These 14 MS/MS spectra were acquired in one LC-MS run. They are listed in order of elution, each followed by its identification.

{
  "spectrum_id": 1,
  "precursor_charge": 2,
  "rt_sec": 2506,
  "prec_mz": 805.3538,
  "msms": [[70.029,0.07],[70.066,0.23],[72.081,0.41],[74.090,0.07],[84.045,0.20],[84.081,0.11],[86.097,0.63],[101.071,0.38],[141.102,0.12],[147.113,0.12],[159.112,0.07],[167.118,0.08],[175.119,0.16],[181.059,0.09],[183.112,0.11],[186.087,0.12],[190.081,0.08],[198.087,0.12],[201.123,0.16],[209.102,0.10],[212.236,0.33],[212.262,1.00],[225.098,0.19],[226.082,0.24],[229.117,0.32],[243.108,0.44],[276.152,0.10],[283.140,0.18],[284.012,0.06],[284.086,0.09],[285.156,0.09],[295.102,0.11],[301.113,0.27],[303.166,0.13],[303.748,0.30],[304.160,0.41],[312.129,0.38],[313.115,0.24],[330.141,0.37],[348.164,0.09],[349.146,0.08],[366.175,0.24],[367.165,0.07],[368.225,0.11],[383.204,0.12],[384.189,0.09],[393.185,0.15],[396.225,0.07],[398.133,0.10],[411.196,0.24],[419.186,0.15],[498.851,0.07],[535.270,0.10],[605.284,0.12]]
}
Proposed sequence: LDGQDLSEM[Oxidation]SVDER (very likely)
Bonds covered: 5 of 13; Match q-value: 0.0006
Ion assignments:
immonium V: 72.081
immonium E-H2O: 84.045
immonium L/I: 86.097
immonium Q: 101.071
y1: 175.119
a2: 201.123
b2: 229.117
int(DGQ): 301.113
y2: 304.160
y3: 419.186
y5: 605.284

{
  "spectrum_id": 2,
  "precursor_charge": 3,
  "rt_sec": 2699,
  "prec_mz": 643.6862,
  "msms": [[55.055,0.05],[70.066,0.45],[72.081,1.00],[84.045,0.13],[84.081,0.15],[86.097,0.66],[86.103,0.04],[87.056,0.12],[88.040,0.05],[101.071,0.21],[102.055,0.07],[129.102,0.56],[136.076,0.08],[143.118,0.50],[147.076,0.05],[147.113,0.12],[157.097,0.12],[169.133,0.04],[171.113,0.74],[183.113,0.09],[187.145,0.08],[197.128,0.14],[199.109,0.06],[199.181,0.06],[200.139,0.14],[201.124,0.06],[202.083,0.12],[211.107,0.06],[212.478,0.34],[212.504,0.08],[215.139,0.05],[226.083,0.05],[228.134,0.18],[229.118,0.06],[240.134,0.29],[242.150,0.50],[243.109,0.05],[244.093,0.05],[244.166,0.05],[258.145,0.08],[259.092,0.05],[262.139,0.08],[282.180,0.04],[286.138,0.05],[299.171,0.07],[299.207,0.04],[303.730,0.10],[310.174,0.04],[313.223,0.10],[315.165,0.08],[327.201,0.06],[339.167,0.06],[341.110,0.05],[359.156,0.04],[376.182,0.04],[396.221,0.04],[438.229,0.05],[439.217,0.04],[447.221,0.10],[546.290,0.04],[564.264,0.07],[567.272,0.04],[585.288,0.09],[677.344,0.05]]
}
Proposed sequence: VAAVGVEKPVAQAYVANDK (very likely)
Bonds covered: 7 of 18; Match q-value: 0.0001; Protein: Periplasmic component/domain (HisJ) (FTRO_0080690, A0A3F3HB77); Residues: 195-213; Protein's organism: Fructobacillus tropaeoli
Ion assignments:
immonium P: 70.066
immonium V: 72.081
immonium E-H2O: 84.045
immonium K-NH3: 84.081
immonium N: 87.056
immonium D: 88.040
immonium Q: 101.071
immonium E: 102.055
y1-H2O: 129.102
immonium Y: 136.076
a2: 143.118
y1: 147.113
int(VG): 157.097
int(PV-CO): 169.133
b2: 171.113
int(PV): 197.128
int(VE-CO): 201.124
int(VE-H2O): 211.107
int(VE): 229.118
int(EK-H2O): 240.134
b3: 242.150
int(EK): 258.145
y2: 262.139
int(GVE): 286.138
int(VAQ): 299.171
y3-NH3: 359.156
y3: 376.182
int(PVAQ): 396.221
y4: 447.221
y5: 546.290
Probably mixed in: QVVEEINQDPTLSSQDK, 3+, precursor 643.99. Ions: b2 228.134, b3 327.201, y5 564.264, b5 585.288, y6 677.344

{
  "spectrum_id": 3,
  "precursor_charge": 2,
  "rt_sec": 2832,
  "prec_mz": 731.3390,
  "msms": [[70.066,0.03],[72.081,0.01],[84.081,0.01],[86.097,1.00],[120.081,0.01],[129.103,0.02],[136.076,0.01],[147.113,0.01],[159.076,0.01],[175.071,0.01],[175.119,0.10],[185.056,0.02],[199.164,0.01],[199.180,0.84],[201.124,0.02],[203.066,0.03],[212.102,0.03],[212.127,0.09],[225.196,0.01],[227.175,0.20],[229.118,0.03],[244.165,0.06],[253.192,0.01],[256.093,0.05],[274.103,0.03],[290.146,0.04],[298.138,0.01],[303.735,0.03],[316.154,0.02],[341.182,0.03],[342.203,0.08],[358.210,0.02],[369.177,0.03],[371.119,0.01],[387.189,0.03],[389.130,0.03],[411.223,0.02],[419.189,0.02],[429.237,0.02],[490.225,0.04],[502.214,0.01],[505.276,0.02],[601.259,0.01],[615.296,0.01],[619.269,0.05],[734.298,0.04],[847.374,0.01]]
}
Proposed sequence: LIDSADLDEAEDR (near certain)
Bonds covered: 10 of 12; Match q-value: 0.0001; Protein: ATP-dependent zinc metalloprotease FtsH (ftsH, A0ABN9YVI6); Residues: 416-428; Protein's organism: Fructobacillus tropaeoli
Ion assignments:
immonium L/I: 86.097
int(SA): 159.076
int(DS-CO): 175.071
y1: 175.119
int(DS-H2O): 185.056
a2: 199.180
int(ID-CO): 201.124
int(DS): 203.066
b2: 227.175
int(ID): 229.118
int(DSA-H2O): 256.093
int(DSA): 274.103
y2: 290.146
b3: 342.203
int(IDSA): 387.189
int(DSAD): 389.130
b4-H2O: 411.223
y3: 419.189
b4: 429.237
y4: 490.225
y5-H2O: 601.259
b6: 615.296
y5: 619.269
y6: 734.298
y7: 847.374

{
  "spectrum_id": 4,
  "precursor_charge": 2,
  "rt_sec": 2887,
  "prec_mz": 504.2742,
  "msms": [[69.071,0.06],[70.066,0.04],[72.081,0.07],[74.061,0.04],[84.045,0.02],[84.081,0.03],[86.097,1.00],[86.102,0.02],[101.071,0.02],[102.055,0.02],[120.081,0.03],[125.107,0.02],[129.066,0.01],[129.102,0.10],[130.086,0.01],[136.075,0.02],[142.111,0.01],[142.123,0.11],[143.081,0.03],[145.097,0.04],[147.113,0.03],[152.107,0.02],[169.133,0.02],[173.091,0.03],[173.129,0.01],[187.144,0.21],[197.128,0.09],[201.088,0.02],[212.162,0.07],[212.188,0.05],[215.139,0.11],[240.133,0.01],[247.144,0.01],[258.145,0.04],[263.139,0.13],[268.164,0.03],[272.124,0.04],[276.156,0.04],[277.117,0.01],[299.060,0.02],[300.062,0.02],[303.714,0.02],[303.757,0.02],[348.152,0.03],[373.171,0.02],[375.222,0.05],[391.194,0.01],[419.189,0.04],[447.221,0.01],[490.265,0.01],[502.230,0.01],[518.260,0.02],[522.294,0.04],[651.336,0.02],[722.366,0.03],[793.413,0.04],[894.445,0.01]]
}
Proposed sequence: ITAAEFVEK (near certain)
Bonds covered: 8 of 8; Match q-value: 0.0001; Protein: Methionine--tRNA ligase (metG, A0A3F3HG39); Residues: 589-597; Protein's organism: Fructobacillus tropaeoli
Ion assignments:
immonium V: 72.081
immonium T: 74.061
immonium E-H2O: 84.045
immonium K-NH3: 84.081
immonium L/I: 86.097
immonium E: 102.055
immonium F: 120.081
y1-H2O: 129.102
y1-NH3: 130.086
int(AA): 143.081
int(TA-CO): 145.097
y1: 147.113
int(TA): 173.091
a2: 187.144
b2-H2O: 197.128
int(AE): 201.088
b2: 215.139
int(FV): 247.144
y2-H2O: 258.145
b3-H2O: 268.164
int(AAE): 272.124
y2: 276.156
int(EF): 277.117
int(TAAE): 373.171
y3: 375.222
int(AEFV): 447.221
y4: 522.294
y5: 651.336
y6: 722.366
y7: 793.413
y8: 894.445

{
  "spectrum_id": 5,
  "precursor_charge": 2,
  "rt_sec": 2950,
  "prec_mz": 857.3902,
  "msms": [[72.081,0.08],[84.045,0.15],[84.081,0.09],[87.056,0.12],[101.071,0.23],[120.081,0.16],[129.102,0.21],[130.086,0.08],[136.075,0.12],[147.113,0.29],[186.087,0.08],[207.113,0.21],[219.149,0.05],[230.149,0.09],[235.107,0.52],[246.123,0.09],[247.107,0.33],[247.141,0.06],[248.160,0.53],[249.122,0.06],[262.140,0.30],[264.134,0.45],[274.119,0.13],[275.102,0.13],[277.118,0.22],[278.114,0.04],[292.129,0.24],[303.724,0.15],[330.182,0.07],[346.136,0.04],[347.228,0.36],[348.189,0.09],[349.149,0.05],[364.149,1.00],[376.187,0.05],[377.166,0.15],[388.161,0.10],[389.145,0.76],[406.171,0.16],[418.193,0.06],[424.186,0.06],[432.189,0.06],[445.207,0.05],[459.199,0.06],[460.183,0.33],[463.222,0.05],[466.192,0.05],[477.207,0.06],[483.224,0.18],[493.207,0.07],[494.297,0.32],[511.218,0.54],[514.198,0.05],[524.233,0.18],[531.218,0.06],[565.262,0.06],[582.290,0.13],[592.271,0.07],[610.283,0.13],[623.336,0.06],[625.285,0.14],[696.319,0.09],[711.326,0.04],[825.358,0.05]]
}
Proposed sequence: QYNAAQNVEATFDDK (near certain)
Bonds covered: 10 of 14; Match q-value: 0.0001; Protein: Transcription termination/antitermination protein NusA (nusA, A0ABM9MMN9); Residues: 38-52; Protein's organism: Fructobacillus tropaeoli
Ion assignments:
immonium V: 72.081
immonium E-H2O: 84.045
immonium K-NH3: 84.081
immonium N: 87.056
a1: 101.071
immonium F: 120.081
y1-H2O: 129.102
y1-NH3: 130.086
immonium Y: 136.075
y1: 147.113
int(NA): 186.087
int(TF): 249.122
y2: 262.140
a2: 264.134
b2-H2O: 274.119
b2-NH3: 275.102
int(YN): 278.114
b2: 292.129
int(TFD-H2O): 346.136
int(YNA): 349.149
int(TFD): 364.149
y3: 377.166
b3-H2O: 388.161
b3-NH3: 389.145
b3: 406.171
b4-H2O: 459.199
b4-NH3: 460.183
b4: 477.207
y4: 524.233
b5-NH3: 531.218
y11-H2O 2+: 610.283
y5: 625.285
y6: 696.319
y7: 825.358

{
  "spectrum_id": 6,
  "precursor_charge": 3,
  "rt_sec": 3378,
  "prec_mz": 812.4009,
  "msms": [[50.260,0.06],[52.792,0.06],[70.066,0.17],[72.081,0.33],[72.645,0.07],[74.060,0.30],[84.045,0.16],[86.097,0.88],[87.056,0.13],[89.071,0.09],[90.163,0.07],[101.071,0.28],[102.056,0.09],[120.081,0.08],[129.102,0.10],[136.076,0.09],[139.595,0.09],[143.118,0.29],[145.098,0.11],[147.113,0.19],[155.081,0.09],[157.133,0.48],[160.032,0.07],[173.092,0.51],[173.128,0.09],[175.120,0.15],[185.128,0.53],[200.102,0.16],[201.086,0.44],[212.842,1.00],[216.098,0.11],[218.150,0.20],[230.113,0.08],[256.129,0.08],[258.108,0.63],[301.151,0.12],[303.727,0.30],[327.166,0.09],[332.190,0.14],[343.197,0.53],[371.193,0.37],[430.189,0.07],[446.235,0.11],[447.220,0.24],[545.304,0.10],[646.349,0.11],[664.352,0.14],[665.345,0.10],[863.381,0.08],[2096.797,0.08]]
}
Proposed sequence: AEGIIDSITATAQTNSDTTVNNAK (very likely)
Bonds covered: 9 of 23; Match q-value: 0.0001; Protein: Exopolysaccharide export protein/domain GumC/Wzc1 (GumC) (R53137_KAKDMLNK_00104, A0ABN9YNG7); Residues: 1095-1118; Protein's organism: Fructobacillus tropaeoli
Ion assignments:
immonium V: 72.081
y1 2+: 74.060
immonium E-H2O: 84.045
immonium L/I: 86.097
immonium N: 87.056
immonium Q: 101.071
immonium E: 102.056
y1-H2O: 129.102
y1: 147.113
a2: 173.092
int(AQ): 200.102
b2: 201.086
int(TN): 216.098
y2: 218.150
a3: 230.113
b3: 258.108
int(TAQ): 301.151
y3: 332.190
a4: 343.197
b4: 371.193
y4: 446.235
y5: 545.304
y6: 646.349

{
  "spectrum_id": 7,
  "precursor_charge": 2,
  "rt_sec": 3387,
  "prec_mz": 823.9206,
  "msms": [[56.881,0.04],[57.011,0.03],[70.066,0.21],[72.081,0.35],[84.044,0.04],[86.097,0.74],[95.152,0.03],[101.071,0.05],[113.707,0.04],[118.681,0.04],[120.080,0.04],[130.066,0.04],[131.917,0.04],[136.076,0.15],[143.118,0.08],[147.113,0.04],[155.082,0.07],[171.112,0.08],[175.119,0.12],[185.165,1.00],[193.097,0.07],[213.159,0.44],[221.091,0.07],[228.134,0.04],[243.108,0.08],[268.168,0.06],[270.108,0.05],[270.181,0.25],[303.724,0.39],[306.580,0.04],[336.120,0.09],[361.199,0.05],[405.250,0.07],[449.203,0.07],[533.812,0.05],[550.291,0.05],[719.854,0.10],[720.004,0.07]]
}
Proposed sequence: VIGYDPGLNANTAWR (very likely)
Bonds covered: 5 of 14; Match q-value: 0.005
Ion assignments:
immonium P: 70.066
immonium V: 72.081
immonium L/I: 86.097
immonium Y: 136.076
int(IG-CO): 143.118
int(PG): 155.082
int(IG): 171.112
y1: 175.119
a2: 185.165
int(GY-CO): 193.097
b2: 213.159
int(GY): 221.091
int(LN): 228.134
int(PGL): 268.168
int(DPG): 270.108
b3: 270.181
int(GYD): 336.120
y2: 361.199
int(IGYD): 449.203
y10 2+: 550.291

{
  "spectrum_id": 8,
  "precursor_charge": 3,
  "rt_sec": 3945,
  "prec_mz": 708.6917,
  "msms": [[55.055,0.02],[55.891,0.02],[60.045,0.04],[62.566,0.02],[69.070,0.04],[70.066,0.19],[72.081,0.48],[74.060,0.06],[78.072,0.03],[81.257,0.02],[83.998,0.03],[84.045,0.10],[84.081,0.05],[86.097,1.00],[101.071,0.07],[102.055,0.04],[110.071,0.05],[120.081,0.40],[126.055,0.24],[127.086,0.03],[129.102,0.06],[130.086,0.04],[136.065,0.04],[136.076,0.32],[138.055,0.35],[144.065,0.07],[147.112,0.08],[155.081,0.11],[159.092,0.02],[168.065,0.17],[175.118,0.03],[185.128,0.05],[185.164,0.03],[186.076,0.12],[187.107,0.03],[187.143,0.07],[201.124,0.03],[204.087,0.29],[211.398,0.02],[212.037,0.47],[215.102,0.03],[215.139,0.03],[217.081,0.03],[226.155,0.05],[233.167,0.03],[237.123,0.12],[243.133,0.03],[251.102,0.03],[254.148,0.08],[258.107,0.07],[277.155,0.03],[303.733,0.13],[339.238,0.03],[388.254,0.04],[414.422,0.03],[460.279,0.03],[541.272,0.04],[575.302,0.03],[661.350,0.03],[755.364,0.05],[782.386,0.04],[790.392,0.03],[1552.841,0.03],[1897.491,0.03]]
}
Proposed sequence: GRPTEVDYINGYLADLAEK (very likely)
Bonds covered: 5 of 18; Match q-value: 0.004; Protein: 2-dehydropantoate 2-reductase (FTRO_0070590, A0A3F3H0X3); Residues: 272-290; Protein's organism: Fructobacillus tropaeoli
Ion assignments:
immonium P: 70.066
immonium V: 72.081
y1 2+: 74.060
immonium E-H2O: 84.045
immonium K-NH3: 84.081
immonium L/I: 86.097
immonium E: 102.055
y1-H2O: 129.102
y1-NH3: 130.086
immonium Y: 136.076
y1: 147.112
y4: 460.279
b5: 541.272
y5: 575.302
b7: 755.364

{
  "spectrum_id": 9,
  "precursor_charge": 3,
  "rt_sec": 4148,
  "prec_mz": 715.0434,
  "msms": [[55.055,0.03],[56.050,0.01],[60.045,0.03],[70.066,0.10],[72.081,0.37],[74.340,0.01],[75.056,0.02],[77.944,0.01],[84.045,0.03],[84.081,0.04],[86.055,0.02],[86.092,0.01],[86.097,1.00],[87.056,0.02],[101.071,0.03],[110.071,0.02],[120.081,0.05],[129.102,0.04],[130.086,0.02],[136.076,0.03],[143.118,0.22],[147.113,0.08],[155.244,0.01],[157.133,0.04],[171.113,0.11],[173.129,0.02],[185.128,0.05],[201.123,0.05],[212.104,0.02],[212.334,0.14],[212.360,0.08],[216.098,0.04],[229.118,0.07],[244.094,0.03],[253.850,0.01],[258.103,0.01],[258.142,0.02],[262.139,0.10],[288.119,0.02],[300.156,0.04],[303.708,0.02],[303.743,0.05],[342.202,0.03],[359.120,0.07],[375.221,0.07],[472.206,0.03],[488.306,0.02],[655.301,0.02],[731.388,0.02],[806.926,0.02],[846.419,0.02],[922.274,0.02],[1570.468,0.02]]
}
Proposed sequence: GISQTGEILDLAVDQDIIDK (very likely)
Bonds covered: 8 of 19; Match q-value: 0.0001; Protein: Protein RecA (recA, A0A3F3H6V3); Residues: 276-295; Protein's organism: Fructobacillus tropaeoli
Ion assignments:
immonium S: 60.045
immonium V: 72.081
immonium E-H2O: 84.045
immonium K-NH3: 84.081
immonium L/I: 86.097
immonium Q: 101.071
y1-H2O: 129.102
y1-NH3: 130.086
a2: 143.118
y1: 147.113
int(LA-CO): 157.133
b2: 171.113
int(IS-CO): 173.129
int(LA): 185.128
int(IS): 201.123
int(SQ): 216.098
int(LD): 229.118
int(DQ): 244.094
b3: 258.142
y2: 262.139
int(TGE): 288.119
int(GEI): 300.156
int(ILD): 342.202
int(DQD): 359.120
y3: 375.221
int(DQDI): 472.206
y4: 488.306
b7-H2O: 655.301
y6: 731.388
y7: 846.419

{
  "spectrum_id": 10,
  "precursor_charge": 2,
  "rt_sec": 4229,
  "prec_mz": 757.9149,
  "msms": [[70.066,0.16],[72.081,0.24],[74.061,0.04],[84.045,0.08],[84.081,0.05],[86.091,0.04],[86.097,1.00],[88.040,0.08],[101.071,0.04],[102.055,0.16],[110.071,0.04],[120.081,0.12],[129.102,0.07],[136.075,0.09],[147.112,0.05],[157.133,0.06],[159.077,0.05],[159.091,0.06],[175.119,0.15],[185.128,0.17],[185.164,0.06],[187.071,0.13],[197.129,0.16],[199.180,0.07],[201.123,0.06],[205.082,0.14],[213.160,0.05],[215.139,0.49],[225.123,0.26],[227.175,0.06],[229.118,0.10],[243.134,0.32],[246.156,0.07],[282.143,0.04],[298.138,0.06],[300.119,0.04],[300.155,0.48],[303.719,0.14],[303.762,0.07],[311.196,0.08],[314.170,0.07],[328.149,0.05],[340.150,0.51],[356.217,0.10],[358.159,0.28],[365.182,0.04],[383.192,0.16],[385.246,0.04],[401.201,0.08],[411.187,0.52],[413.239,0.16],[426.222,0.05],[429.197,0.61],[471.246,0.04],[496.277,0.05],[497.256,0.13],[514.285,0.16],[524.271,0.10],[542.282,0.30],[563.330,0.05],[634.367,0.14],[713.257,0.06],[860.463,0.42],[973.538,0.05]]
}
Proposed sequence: ELDALLPEAFAVAR (near certain)
Bonds covered: 9 of 13; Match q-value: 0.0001; Protein: Protein translocase subunit SecA (secA, A0ABM9MYS3); Residues: 86-99; Protein's organism: Fructobacillus tropaeoli
Ion assignments:
immonium P: 70.066
immonium V: 72.081
immonium E-H2O: 84.045
immonium L/I: 86.097
immonium D: 88.040
a1: 102.055
immonium F: 120.081
int(AL-CO): 157.133
int(DA-CO): 159.077
y1: 175.119
int(AL): 185.128
int(DA): 187.071
int(LL-CO): 199.180
int(LD-CO): 201.123
a2: 215.139
b2-H2O: 225.123
int(LL): 227.175
int(LD): 229.118
b2: 243.134
y2: 246.156
int(PEA): 298.138
int(LDA): 300.155
b3-H2O: 340.150
b3: 358.159
a4: 401.201
b4-H2O: 411.187
int(LDAL): 413.239
b4: 429.197
a5: 514.285
b5-H2O: 524.271
b5: 542.282
y5: 563.330
y6: 634.367
y8: 860.463
y9: 973.538

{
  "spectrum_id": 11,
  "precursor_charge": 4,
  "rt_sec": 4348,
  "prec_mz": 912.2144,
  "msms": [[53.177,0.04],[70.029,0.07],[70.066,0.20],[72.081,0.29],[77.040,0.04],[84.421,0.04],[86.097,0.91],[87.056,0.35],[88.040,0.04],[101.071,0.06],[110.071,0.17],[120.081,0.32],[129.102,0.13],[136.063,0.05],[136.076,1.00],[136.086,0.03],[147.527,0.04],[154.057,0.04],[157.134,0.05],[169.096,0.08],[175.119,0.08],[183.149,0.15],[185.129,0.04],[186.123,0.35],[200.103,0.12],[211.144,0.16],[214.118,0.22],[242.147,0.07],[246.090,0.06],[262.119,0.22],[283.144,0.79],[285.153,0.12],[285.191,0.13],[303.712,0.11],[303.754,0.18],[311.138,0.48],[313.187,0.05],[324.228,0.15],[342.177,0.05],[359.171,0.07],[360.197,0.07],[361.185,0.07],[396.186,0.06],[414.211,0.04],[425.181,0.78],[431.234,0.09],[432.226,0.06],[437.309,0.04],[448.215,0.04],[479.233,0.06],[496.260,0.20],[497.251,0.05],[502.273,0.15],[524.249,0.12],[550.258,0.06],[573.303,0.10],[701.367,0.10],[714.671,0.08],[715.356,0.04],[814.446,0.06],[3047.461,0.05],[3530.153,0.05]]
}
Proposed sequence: YFNVAGAIEDGSIGEDHGPETHLVPIILQAAAGQR (very likely)
Bonds covered: 10 of 34; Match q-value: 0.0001; Protein: UDP-glucose 4-epimerase (FTRO_0070890, A0A3F3H110); Residues: 168-202; Protein's organism: Fructobacillus tropaeoli
Ion assignments:
immonium P: 70.066
immonium V: 72.081
immonium L/I: 86.097
immonium N: 87.056
immonium D: 88.040
immonium Q: 101.071
immonium H: 110.071
immonium F: 120.081
immonium Y: 136.076
int(AI-CO): 157.134
y1: 175.119
int(PI-CO): 183.149
int(AI): 185.129
int(NV-CO): 186.123
int(QA): 200.103
int(PI): 211.144
int(NV): 214.118
int(LQ): 242.147
int(FN): 262.119
a2: 283.144
int(NVA): 285.153
b2: 311.138
int(LQA): 313.187
int(PII): 324.228
int(NVAG): 342.177
y3: 360.197
int(FNV): 361.185
y4-NH3: 414.211
b3: 425.181
y4: 431.234
int(FNVA): 432.226
int(PIIL): 437.309
y5: 502.273
b4: 524.249
y6: 573.303
y7: 701.367
y8: 814.446

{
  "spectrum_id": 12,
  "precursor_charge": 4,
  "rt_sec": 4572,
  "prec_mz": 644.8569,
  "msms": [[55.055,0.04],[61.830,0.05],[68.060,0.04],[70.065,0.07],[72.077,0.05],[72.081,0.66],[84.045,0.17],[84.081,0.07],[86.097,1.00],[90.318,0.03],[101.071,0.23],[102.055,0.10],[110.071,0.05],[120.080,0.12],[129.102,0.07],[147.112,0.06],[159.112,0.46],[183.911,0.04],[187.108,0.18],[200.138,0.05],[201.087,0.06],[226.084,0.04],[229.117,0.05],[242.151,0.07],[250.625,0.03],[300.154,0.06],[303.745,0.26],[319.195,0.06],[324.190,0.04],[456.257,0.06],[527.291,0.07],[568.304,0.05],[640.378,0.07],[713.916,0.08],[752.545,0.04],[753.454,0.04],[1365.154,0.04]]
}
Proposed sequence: SVGTQLAEVLQNLDQQVILAHATK (very likely)
Bonds covered: 7 of 23; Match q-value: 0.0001; Protein: Glycerol-3-phosphate dehydrogenase [NAD(P)+] (gpsA, A0ABM9MQ14); Residues: 86-109; Protein's organism: Fructobacillus tropaeoli
Ion assignments:
immonium V: 72.081
immonium E-H2O: 84.045
immonium K-NH3: 84.081
immonium L/I: 86.097
immonium Q: 101.071
immonium E: 102.055
immonium H: 110.071
y1-H2O: 129.102
y1: 147.112
a2: 159.112
b2: 187.108
int(AE): 201.087
int(EV): 229.117
int(QL): 242.151
int(AEV): 300.154
y3: 319.195
y4: 456.257
y5: 527.291
b6-H2O: 568.304
y6: 640.378
y7: 753.454

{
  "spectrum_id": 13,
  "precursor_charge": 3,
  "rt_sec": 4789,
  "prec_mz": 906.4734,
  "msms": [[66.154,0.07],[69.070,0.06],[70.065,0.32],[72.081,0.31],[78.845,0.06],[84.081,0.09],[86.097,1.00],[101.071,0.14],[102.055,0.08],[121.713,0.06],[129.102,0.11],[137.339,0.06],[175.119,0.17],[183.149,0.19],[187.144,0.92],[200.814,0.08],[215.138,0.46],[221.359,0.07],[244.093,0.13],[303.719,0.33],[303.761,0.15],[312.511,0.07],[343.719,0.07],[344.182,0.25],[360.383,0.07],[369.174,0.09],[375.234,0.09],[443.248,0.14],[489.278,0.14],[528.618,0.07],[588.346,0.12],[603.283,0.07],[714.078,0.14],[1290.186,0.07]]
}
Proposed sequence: TIEVSAYDVATAIQDPINEVVNSIR (very likely)
Bonds covered: 7 of 24; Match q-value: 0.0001; Protein: Cell shape-determining protein MreB (mreB, A0A3F3H6W8); Residues: 241-265; Protein's organism: Fructobacillus tropaeoli
Ion assignments:
immonium P: 70.065
immonium V: 72.081
immonium L/I: 86.097
immonium Q: 101.071
immonium E: 102.055
y1: 175.119
a2: 187.144
b2: 215.138
int(QD): 244.093
b3: 344.182
y3: 375.234
b4: 443.248
y4: 489.278
y5: 588.346

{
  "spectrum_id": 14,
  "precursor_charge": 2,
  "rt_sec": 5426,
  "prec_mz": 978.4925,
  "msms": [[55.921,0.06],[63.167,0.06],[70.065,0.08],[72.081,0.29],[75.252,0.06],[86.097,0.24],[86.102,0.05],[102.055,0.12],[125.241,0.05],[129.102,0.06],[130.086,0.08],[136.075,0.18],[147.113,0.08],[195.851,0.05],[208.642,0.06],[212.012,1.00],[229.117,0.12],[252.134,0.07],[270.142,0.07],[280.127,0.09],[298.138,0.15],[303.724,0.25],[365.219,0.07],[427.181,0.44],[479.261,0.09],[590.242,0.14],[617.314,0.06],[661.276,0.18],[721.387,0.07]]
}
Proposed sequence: [Gln->pyro-Glu]-QSVEYAYLQAVLENFAK (near certain)
Bonds covered: 8 of 16; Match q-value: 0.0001
Ion assignments:
immonium V: 72.081
immonium L/I: 86.097
immonium E: 102.055
y1-H2O: 129.102
y1-NH3: 130.086
immonium Y: 136.075
y1: 147.113
int(VE): 229.117
a3: 270.142
b3-H2O: 280.127
b3: 298.138
y3: 365.219
b4: 427.181
y4: 479.261
b5: 590.242
b6: 661.276
y6: 721.387

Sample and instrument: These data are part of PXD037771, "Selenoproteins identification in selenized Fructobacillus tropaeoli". This sample is of Fructobacillus tropaeoli origin. Sample details: strain: CRL 2034; material: cell-free extract; medium: MRSf; time: 24 h growth; extract: size-exclusion chromatography selenium peak fraction, trypsin digest. The proteins were cleaved with trypsin. MS instrument: Q Exactive HF | fragmentation: HCD.